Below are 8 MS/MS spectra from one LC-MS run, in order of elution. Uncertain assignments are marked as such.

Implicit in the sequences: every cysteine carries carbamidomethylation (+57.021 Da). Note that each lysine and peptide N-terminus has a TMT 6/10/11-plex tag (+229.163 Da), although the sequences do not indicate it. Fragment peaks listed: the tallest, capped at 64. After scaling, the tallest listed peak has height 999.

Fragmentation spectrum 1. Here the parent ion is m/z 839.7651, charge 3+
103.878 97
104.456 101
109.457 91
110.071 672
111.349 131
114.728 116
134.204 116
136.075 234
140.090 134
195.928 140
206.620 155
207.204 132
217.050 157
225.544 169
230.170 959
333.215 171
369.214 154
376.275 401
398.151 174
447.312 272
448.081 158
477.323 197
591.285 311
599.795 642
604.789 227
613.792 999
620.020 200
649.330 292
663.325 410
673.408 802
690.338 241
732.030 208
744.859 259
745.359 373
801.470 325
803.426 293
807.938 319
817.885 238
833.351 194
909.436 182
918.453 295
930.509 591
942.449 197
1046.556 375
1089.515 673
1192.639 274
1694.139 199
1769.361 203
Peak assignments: 376.275: y1 | 447.312: y2 | 673.408: y4 | 801.470: y5 | 930.509: y6 | 1192.639: y8 | 690.338: b4 | 803.426: b5 | 918.453: b6 | 1089.515: b8 | 613.792: b9^2 | 663.325: b10^2 | 744.859: b11^2 | 604.789: b9-18^2 | 110.071: Imm-H | 136.075: Imm-Y | 230.170: cleaved tag | 745.359: b11^2+i
Top candidate: SNVCIN(deam)GNHVYVEQPEAK
Probability: 95%

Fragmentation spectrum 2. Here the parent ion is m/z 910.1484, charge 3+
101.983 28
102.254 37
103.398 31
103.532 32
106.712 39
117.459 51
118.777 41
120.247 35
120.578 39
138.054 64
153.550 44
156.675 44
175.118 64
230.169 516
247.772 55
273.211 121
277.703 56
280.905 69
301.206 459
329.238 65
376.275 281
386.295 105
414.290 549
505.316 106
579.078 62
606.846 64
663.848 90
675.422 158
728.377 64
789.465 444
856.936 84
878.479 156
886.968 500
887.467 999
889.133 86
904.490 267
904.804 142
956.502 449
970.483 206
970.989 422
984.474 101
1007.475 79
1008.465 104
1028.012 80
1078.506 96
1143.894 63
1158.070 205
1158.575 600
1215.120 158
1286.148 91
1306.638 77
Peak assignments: 376.275: y1 | 505.316: y2 | 675.422: y4 | 789.465: y5 | 904.490: y6 | 886.968: y13^2 | 1158.070: y18^2 | 301.206: b1 | 414.290: b2 | 956.502: b7 | 663.848: b10^2 | 728.377: b11^2 | 970.483: b15^2 | 887.467: y6-17 | 273.211: a1 | 386.295: a2 | 230.169: cleaved tag | 970.989: b15^2+i
Top candidate: ALPCAVDVRDEQQIN(deam)NAVEK
Probability: 40%
Other contenders: something else (confidence 60%)

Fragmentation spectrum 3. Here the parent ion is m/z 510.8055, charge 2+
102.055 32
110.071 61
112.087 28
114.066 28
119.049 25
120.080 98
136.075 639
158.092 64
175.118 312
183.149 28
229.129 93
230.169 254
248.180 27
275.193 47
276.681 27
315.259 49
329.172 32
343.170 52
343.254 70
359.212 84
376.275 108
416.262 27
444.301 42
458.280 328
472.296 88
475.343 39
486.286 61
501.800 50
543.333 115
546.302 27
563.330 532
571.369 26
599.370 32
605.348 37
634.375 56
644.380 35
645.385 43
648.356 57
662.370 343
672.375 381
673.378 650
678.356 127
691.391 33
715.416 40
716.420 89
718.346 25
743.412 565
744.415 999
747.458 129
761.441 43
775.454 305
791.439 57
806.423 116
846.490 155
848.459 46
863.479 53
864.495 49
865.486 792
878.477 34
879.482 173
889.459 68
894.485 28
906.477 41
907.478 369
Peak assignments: 175.118: y1 | 416.262: y4 | 563.330: y5 | 678.356: y6 | 343.254: b1 | 458.280: b2 | 605.348: b3 | 662.370: b4 | 775.454: b5 | 846.490: b6 | 158.092: y1-17 | 229.129: y2-17 | 546.302: y5-17 | 315.259: a1 | 634.375: a4 | 747.458: a5 | 501.800: parent-18^2 | 112.087: Imm-R-17 | 120.080: Imm-F | 230.169: cleaved tag
Top candidate: IDFGLAR
Probability: 80%
Other contenders: LDFGLAR (confidence 15%)
The I/L forms fit the peaks equally well.

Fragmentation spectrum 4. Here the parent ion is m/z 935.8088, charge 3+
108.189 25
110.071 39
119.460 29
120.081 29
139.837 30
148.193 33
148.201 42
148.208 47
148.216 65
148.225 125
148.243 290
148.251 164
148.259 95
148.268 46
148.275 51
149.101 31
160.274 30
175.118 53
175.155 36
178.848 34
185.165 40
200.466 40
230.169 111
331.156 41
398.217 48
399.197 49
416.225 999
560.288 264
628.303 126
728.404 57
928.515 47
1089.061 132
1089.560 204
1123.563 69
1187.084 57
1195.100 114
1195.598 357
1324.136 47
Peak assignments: 175.118: y1 | 416.225: y4 | 628.303: y6 | 728.404: y11^2 | 560.288: b3 | 1089.061: b15^2 | 1195.100: b17^2 | 398.217: y4-18 | 399.197: y4-17 | 120.081: Imm-F | 230.169: cleaved tag | 1089.560: b15^2+i | 1195.598: b17^2+i
Top candidate: TNN(deam)GFVQNEDILEKDPDPGSR isolated at M+1
Probability: 75%
Other contenders: TN(deam)NGFVQNEDILEKDPDPGSR isolated at M+1 (confidence 5%); something else (confidence 20%)

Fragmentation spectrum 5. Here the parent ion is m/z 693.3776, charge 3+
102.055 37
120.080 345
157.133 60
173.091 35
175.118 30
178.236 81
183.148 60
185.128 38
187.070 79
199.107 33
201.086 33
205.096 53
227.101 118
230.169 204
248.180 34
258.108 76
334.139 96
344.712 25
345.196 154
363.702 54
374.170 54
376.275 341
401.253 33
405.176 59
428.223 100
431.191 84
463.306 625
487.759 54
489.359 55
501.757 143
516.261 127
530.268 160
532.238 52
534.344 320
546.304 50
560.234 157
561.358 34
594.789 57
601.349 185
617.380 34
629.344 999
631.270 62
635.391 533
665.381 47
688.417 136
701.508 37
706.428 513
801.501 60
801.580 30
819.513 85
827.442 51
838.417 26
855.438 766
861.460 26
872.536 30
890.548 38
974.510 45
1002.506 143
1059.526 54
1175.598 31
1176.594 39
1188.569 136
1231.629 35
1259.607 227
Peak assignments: 376.275: y1 | 463.306: y2 | 534.344: y3 | 635.391: y4 | 706.428: y5 | 819.513: y6 | 890.548: y7 | 345.196: b1 | 516.261: b3 | 629.344: b4 | 855.438: b6 | 1002.506: b7 | 1059.526: b8 | 1188.569: b9 | 1259.607: b10 | 617.380: y4-18 | 688.417: y5-18 | 344.712: y5-18^2 | 801.501: y6-18 | 401.253: y6-18^2 | 872.536: y7-18 | 838.417: b6-17 | 601.349: a4 | 827.442: a6 | 974.510: a7 | 1231.629: a10 | 157.133: internal AI-28 | 173.091: internal AT | 185.128: internal AI | 187.070: internal GE | 199.107: internal PE-28 | 201.086: internal EA | 205.096: internal FG | 227.101: internal PE | 258.108: internal GEA | 334.139: internal EFG | 374.170: internal PEF | 405.176: internal FGEA | 431.191: internal PEFG | 560.234: internal PEFGE | 631.270: internal PEFGEA | 102.055: Imm-E | 120.080: Imm-F | 230.169: cleaved tag
Top candidate: N(deam)GNLPEFGEAIATASK
Probability: 98%

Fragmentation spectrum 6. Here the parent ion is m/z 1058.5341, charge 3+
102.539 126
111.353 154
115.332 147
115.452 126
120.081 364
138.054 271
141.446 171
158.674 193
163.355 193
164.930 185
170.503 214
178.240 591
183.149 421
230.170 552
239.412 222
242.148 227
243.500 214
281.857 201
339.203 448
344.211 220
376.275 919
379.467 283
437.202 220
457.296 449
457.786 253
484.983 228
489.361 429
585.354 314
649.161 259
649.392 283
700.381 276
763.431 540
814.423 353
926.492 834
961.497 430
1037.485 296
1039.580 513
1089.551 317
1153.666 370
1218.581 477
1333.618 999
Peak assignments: 376.275: y1 | 489.361: y2 | 649.392: y3 | 763.431: y4 | 926.492: y5 | 1039.580: y6 | 344.211: b1 | 457.296: b2 | 585.354: b3 | 700.381: b4 | 814.423: b5 | 961.497: b6 | 1089.551: b7 | 1218.581: b8 | 1333.618: b9 | 242.148: internal LQ | 339.203: internal PIQ | 120.081: Imm-F | 230.170: cleaved tag
Top candidate: NLQDNFQEDPIQMSMIIYNCLK isolated at M+1
Probability: 99%

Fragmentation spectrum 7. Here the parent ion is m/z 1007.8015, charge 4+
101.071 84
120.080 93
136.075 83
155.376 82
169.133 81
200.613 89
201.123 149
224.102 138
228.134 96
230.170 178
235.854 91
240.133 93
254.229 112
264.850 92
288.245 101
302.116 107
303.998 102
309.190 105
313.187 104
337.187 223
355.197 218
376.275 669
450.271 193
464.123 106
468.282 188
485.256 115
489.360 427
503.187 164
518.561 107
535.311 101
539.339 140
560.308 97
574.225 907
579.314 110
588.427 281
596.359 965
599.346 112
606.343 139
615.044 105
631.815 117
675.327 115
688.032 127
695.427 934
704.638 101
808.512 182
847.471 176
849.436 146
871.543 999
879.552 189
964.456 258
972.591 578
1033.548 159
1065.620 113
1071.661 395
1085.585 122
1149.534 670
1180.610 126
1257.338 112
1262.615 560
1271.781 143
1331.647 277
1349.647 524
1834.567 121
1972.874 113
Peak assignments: 376.275: y1 | 489.360: y2 | 588.427: y3 | 871.543: y6 | 972.591: y7 | 1071.661: y8 | 1271.781: y10 | 535.311: b3 | 606.343: b4 | 849.436: b6 | 964.456: b7 | 1149.534: b9 | 1262.615: b10 | 1349.647: b11 | 1331.647: b11-18 | 201.123: internal IS | 240.133: internal PAA | 302.116: internal GM(ox)P | 313.187: internal LAGA | 355.197: internal ISPG | 468.282: internal PGSLL | 101.071: Imm-Q | 120.080: Imm-F | 230.170: cleaved tag
Top candidate: ASFANEDGQISPGSLLLAGAIAGM(ox)PAASLVTPADVIK isolated at M+1
Probability: 80%
Other contenders: ASFANEDGQISP(ox)GSLLLAGAIAGMPAASLVTPADVIK isolated at M+1 (confidence 5%)
The doubt is over which residue is modified.

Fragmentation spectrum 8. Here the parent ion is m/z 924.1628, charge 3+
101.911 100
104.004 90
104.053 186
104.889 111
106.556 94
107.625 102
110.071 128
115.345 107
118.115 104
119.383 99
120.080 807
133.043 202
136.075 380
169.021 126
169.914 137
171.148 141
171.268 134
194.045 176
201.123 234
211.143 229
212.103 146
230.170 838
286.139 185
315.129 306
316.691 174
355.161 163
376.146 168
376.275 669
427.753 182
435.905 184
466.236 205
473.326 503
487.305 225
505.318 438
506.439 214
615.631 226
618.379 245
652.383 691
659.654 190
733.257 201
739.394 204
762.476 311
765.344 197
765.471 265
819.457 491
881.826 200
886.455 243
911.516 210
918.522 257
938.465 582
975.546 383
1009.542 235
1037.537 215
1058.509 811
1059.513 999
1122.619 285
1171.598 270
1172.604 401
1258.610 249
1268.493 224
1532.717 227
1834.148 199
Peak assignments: 376.275: y1 | 505.318: y2 | 652.383: y3 | 765.471: y4 | 1009.542: y6 | 1122.619: y7 | 618.379: b3 | 819.457: b5 | 918.522: b6 | 975.546: b7 | 487.305: y2-18 | 286.139: internal N(deam)GL | 104.053: Imm-M | 120.080: Imm-F | 230.170: cleaved tag
Top candidate: QFINSVGMGTVN(deam)GLLDELFEK
Probability: 90%

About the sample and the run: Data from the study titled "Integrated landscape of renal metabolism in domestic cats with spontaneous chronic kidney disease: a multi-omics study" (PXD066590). The sample is from Felis catus. Digestion: trypsin. Mass spectrometer: Orbitrap Fusion Lumos.